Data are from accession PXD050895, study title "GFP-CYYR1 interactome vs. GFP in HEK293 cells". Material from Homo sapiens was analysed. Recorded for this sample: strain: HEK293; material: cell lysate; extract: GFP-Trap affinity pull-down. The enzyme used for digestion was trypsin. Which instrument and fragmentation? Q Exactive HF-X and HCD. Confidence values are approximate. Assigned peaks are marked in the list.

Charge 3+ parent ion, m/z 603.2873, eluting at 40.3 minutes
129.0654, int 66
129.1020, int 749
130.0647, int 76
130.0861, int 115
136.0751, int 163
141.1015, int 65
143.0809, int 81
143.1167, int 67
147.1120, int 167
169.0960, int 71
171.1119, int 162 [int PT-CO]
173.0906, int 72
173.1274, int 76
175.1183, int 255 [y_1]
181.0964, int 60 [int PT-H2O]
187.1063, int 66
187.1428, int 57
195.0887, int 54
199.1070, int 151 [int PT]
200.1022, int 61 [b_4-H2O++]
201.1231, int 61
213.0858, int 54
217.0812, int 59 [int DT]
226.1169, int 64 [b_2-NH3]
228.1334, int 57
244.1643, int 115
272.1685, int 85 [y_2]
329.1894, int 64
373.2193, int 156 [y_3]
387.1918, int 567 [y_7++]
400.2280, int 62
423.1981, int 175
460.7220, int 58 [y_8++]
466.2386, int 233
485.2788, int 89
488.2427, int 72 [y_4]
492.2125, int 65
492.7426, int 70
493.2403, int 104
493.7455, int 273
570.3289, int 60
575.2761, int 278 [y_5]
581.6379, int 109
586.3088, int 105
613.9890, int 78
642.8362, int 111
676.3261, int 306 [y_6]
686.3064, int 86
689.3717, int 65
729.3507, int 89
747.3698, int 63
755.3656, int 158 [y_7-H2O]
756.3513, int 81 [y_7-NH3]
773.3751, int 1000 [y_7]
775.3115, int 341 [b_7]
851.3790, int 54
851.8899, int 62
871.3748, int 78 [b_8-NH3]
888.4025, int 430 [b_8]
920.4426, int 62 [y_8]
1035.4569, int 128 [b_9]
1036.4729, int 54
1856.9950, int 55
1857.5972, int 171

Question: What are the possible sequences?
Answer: KNSSQDDLFPTSDTPR (confident, 99%)

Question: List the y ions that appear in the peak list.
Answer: y1, y2, y3, y4, y5, y6, y7 and y8.

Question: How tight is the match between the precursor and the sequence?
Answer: We calculate m/z 603.2867, so the error is +0.9 ppm.